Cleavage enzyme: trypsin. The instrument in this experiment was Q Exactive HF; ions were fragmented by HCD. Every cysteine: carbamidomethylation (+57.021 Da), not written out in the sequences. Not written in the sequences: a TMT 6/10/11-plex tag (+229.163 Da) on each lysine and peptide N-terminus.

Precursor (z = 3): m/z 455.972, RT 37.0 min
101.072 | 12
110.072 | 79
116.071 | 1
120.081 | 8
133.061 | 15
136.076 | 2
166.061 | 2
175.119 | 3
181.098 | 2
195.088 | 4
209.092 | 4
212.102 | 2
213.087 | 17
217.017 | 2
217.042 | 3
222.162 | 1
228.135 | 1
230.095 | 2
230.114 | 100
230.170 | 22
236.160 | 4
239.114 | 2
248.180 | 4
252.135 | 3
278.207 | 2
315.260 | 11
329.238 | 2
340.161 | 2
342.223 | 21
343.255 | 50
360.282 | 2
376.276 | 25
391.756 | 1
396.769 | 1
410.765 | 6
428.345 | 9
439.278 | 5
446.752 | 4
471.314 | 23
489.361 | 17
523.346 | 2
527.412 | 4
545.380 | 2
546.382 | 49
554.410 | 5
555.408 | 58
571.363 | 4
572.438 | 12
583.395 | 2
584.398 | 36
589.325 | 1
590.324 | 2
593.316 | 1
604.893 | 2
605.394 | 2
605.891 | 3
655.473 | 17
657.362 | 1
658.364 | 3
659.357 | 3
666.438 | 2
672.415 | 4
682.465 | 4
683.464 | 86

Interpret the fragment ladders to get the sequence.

Given a precursor m/z of 455.972 and a charge of 3+, the neutral mass equals 1364.894 Da.

y series | from C-terminus | start H2O + H+ (19.018):
y1 376.276: +357.258 = K(+229.16)
y2 489.361: +113.085 = L/I
y3 546.382: +57.021 = G
Between the last y ion and the whole peptide (MH+): 819.52 = an unread stretch

b series, read from the N-terminus, starting from a proton (1.007):
b1 343.255: +342.248 = L/I with the terminal +229.16
b2 471.314: +128.059 = Q
b3 584.398: +113.084 = L/I
b4 683.464: +99.066 = V

Across the two ladders, b 683.464 to the complement of y 546.382: 137.06 = H

The match is IQLVHGLK (calculated mass 1364.891 Da). Caveat: nothing in these steps tells L from I.

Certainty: secure
What each peak is: 376.276 = y1, 489.361 = y2, 546.382 = y3, 342.223 = y4++, 391.756 = y5++, 343.255 = b1, 471.314 = b2, 584.398 = b3, 683.464 = b4, 410.765 = b5++, 439.278 = b6++, 666.438 = b4-NH3, 315.260 = a1, 655.473 = a4, 195.088 = internal-HG, 101.072 = imm(Q), 110.072 = imm(H), 230.170 = cleaved tag